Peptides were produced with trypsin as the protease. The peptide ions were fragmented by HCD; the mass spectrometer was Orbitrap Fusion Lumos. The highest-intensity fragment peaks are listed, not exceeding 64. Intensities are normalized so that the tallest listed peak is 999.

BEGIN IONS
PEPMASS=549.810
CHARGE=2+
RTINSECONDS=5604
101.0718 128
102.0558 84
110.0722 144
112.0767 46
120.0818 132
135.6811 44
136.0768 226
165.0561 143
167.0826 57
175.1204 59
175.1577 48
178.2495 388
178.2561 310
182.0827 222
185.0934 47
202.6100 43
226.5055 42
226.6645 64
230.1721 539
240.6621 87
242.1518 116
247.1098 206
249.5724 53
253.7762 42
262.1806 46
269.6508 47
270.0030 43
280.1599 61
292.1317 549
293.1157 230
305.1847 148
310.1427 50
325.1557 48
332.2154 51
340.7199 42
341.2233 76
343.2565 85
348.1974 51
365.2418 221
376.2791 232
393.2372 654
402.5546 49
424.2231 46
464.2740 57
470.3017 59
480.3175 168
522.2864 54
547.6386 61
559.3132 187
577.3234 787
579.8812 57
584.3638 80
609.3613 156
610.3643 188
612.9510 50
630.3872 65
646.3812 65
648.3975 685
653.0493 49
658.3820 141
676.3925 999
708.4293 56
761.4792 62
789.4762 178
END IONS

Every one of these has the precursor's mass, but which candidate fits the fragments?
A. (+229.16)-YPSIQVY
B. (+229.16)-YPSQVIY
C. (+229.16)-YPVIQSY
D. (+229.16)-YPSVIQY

Pick D, (+229.16)-YPSVIQY. Matched b and y ions: 4 for A, 4 for B, 2 for C and 6 for D.

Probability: 0.98
Matched peaks: b4 676.3925, b3 577.3234, a4 648.3975, b1 393.2372, y2-H2O 292.1317, tag ion 230.1721, y2-NH3 293.1157, imm. Y 136.0768, y1 182.0827, a1 365.2418, b3-H2O 559.3132, b5 789.4762, b4-H2O 658.3820, imm. Q 101.0718, VIQ internal 341.2233, a5 761.4792, y2 310.1427